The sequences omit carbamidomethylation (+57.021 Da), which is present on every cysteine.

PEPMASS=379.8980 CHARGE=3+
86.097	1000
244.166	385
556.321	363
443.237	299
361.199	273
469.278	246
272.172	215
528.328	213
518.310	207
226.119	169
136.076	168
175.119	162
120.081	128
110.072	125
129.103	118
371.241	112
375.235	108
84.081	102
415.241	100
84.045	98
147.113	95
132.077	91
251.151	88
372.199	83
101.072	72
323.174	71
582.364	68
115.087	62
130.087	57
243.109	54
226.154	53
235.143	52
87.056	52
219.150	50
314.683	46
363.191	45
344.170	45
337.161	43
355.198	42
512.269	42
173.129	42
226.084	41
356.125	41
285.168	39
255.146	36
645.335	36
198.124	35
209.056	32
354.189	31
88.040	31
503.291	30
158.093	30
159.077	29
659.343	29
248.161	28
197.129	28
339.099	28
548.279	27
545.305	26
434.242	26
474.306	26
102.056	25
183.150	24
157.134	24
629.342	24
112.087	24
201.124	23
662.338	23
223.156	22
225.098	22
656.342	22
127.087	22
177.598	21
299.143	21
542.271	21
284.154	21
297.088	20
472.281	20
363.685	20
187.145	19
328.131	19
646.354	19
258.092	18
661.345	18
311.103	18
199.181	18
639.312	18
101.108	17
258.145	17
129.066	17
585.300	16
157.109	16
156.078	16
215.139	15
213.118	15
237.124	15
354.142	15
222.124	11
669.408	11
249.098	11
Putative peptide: RQSAILPQPK
Estimated probability: 0.99
Mods: none | Molecular formula: C50H88N16O14 | Calculated mass: 1136.6666 Da | Mass error: +4.9 ppm | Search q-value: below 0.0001 | Order not fixed by the main ion series: R1-Q2, P7-Q8
Peaks accounted for:
86.097 immonium L/I
244.166 y2
556.321 b5
443.237 b4
469.278 y4
528.328 a5
226.119 internal PQ
129.103 y1-H2O
375.235 y7-NH3^2
84.081 immonium K-NH3
415.241 a4
84.045 immonium Q-NH3
147.113 y1
372.199 b3
101.072 immonium Q
323.174 internal PQP
582.364 y5
130.087 y1-NH3
226.154 y2-H2O
235.143 y4^2
355.198 y3-NH3
285.168 b2
198.124 internal PQ-CO
354.189 b3-H2O
159.077 internal SA
112.087 immonium R-NH3
177.598 b3-H2O^2
101.108 immonium K
213.118 b4-H2O^2
222.124 b4^2
669.408 b6

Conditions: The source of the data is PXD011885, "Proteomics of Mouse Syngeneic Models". The sample is from Mus musculus. Proteins were proteolysed with trypsin. Instrument: Q Exactive (fragmentation by HCD).